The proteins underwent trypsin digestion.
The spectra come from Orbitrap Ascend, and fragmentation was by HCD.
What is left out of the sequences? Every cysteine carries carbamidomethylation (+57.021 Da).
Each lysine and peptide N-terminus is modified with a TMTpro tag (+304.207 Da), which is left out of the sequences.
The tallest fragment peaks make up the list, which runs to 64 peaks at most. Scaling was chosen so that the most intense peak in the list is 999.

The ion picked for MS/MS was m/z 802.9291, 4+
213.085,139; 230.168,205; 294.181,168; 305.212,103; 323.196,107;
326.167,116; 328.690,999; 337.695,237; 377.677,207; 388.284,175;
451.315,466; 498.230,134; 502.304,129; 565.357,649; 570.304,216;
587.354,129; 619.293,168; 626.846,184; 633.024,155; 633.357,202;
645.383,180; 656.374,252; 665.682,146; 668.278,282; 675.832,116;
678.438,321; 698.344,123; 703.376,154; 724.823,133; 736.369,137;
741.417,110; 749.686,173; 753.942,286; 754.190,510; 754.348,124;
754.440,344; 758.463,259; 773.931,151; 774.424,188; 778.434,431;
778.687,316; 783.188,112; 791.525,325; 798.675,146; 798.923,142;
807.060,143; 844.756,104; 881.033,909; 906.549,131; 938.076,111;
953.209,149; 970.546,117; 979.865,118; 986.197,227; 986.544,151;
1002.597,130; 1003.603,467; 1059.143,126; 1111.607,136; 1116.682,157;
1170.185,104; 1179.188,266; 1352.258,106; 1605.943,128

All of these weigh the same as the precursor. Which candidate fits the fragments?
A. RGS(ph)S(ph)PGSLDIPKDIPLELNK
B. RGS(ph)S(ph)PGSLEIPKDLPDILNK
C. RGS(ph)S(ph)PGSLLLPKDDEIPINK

B, RGS(ph)S(ph)PGSLEIPKDLPDILNK. b and y ion matches: 4 for A, 13 for B and 4 for C.

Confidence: probable, 85%
Runners-up: RGS(ph)SPGS(ph)LEIPKDLPDILNK, unlikely, 10%
Identified fragments for the leading candidate: 881.033 = y10++, 565.357 = y2, 1003.603 = y6, 451.315 = y1, 778.434 = precursor-H3PO4++++, 791.525 = y4, 678.438 = y3, 778.687 = precursor-H3PO4++++ iso1, 668.278 = b9++, 1179.188 = y16++, 758.463 = IPKD internal, 377.677 = b4-H3PO4++, 645.383 = PKD internal, 294.181 = b3-H3PO4++, 619.293 = b9-H3PO4++, 1116.682 = y7, 798.675 = precursor-NH3++++, 798.923 = precursor-NH3++++ iso1, 213.085 = PD internal, 498.230 = b7-H3PO4++, 724.823 = b10++, 906.549 = y5, 587.354 = b3-H3PO4, 502.304 = y6++, 754.348 = b4-H3PO4, 698.344 = b13+++, 970.546 = PKDLPD internal, 326.167 = DLP internal, 675.832 = b10-H3PO4++, 1170.185 = y16-H2O++, 305.212 = whole tag